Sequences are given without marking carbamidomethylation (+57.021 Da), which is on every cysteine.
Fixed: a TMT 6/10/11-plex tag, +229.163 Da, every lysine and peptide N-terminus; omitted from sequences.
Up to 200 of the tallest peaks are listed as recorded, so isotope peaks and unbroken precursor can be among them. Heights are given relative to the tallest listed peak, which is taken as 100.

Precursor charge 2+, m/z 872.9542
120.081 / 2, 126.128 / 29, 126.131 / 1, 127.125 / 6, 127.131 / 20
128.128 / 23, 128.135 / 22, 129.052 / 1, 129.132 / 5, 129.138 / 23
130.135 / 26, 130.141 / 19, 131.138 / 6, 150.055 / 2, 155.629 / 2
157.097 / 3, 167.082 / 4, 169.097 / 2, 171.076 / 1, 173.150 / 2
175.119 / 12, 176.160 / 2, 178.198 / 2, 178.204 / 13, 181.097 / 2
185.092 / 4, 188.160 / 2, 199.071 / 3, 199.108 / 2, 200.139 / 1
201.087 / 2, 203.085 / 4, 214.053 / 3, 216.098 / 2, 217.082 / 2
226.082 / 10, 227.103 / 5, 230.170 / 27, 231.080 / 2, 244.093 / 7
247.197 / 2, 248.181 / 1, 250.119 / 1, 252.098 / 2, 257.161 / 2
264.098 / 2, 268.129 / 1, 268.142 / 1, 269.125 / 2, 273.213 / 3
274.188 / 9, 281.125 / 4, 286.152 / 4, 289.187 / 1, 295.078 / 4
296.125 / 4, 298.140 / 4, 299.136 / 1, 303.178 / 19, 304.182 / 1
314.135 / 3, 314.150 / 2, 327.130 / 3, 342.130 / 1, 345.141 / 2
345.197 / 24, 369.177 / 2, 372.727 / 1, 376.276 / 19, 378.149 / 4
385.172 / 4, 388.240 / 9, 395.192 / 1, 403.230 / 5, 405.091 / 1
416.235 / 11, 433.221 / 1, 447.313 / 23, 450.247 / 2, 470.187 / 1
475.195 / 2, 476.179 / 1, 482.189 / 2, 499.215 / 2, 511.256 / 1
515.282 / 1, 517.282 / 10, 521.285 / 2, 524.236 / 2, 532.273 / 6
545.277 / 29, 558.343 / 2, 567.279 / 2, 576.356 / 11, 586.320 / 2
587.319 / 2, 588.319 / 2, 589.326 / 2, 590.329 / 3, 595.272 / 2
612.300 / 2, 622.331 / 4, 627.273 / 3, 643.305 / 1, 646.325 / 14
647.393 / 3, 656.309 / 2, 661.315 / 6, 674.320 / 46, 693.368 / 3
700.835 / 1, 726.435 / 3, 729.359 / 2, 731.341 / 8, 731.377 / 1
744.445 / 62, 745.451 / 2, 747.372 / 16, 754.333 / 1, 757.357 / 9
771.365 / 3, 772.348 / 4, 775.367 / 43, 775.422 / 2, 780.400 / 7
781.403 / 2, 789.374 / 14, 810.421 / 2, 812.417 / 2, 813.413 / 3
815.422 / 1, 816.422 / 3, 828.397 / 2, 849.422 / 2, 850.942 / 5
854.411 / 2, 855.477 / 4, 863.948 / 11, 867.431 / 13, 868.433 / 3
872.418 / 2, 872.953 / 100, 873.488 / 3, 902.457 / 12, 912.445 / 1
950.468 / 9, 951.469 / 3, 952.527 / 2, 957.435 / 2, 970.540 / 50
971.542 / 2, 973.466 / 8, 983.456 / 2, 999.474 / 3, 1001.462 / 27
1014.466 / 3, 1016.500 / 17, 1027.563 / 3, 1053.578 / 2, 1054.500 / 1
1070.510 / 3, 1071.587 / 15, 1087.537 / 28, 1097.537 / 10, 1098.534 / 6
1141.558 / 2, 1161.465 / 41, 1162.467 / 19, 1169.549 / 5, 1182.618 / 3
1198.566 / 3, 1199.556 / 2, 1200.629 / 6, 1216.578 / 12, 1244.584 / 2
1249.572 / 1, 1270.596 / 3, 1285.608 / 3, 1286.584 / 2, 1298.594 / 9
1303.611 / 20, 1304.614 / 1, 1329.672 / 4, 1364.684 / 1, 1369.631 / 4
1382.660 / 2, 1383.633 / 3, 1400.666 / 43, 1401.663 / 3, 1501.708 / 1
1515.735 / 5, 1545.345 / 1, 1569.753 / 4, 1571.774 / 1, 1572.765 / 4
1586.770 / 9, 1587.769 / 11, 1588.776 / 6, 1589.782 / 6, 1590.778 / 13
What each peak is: 872.95 parent++ | 744.45 y5 | 970.54 y7 | 674.32 b4 | 775.37 b5 | 545.28 b3 | 126.13 reporter ion | 1001.46 b7 | 230.17 tag ion | 130.14 reporter ion | 345.20 b1 | 447.31 y2 | 128.13 reporter ion | 129.14 reporter ion | 128.14 reporter ion | 127.13 reporter ion | 130.14 reporter ion | 376.28 y1 | 747.37 a5 | 1071.59 y8 | 646.33 a4 | 576.36 y3 | 863.95 parent-H2O++ | 416.24 b2 | 517.28 a3 | 757.36 b5-H2O | 1298.59 b10 | 388.24 a2 | 973.47 a7 | 127.13 reporter ion | 131.14 reporter ion | 1200.63 y9 | 1169.55 b9 | 129.13 reporter ion | 227.10 internal PE | 298.14 internal EPA | 1329.67 y10 | 855.48 y6-H2O | 1369.63 b11 | 1270.60 a10 | 726.44 y5-H2O | 1182.62 y9-H2O | 647.39 y4 | 201.09 internal AE | 1141.56 a9 | 952.53 y7-H2O | 854.41 b6-H2O | 983.46 b7-H2O | 181.10 internal TP-H2O | 558.34 y3-H2O | 199.11 internal TP | 524.24 internal PEPAE | 656.31 b4-H2O | 971.54 y7 iso1 | 369.18 internal PAEA | 169.10 internal PA | 745.45 y5 iso1 | 595.27 internal PEPAEA | 1053.58 y8-H2O | 395.19 internal PEPA | 126.13 reporter ion
Best candidate: DAEETPEPAEAK
Probability correct: 99%
Mods: only the fixed ones | Calculated monoisotopic mass: 1743.8933 Da | Intensity explained: 56% | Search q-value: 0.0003 | Source protein: Serine/threonine-protein phosphatase 6 regulatory subunit 3 (Ppp6r3, Q922D4) | Observed mass: 1743.894 Da | Stretches of unproven order: P6-E7

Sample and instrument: Derived from Mus musculus. Experimental condition: run type: fraction series; material: liver; genotype: Hlcs floxed; time: 24 h fasted; tmt mix: eGFP-injected control and iCre-injected Hlcs liver knockout; fraction: 16. Proteins were digested with trypsin. Which instrument and fragmentation? Orbitrap Fusion Lumos and HCD.